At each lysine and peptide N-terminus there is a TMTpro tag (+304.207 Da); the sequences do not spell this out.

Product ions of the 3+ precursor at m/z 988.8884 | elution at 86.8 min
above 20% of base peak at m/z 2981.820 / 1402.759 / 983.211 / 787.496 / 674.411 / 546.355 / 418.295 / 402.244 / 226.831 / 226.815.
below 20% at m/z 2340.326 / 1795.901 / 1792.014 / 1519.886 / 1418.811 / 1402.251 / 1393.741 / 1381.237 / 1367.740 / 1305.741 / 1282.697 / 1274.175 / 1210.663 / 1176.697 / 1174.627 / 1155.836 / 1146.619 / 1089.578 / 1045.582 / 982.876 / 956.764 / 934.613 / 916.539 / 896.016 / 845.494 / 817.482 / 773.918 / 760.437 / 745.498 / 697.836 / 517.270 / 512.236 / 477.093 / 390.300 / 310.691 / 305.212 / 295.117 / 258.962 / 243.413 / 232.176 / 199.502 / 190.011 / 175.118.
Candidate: LQQIEEETGLTIEQVKDINR
Posterior probability: 99%
Formula: C116[13C]14H220N30[15N]4O43
Calculated monoisotopic mass: 2963.6425 Da
Measured neutral mass: 2963.643 Da
Residues whose order the peaks leave open: G9-L10, Q14-K16, I18-N19
Annotation: 175.118 = y1; 305.212 = cleaved tag; 390.300 = a1; 402.244 = y3; 418.295 = b1; 517.270 = y4; 546.355 = b2; 674.411 = b3; 760.437 = y10^2+; 787.496 = b4; 845.494 = y12^2+; 896.016 = y13^2+; 916.539 = b5; 982.876 = p-H2O^3+; 983.211 = p-NH3^3+; 1045.582 = b6; 1089.578 = y16^2+; 1174.627 = b7; 1176.697 = y7; 1274.175 = y19^2+; 1305.741 = y8; 1418.811 = y9

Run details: The peptides result from digestion with trypsin. Instrument of acquisition: Orbitrap Fusion Lumos.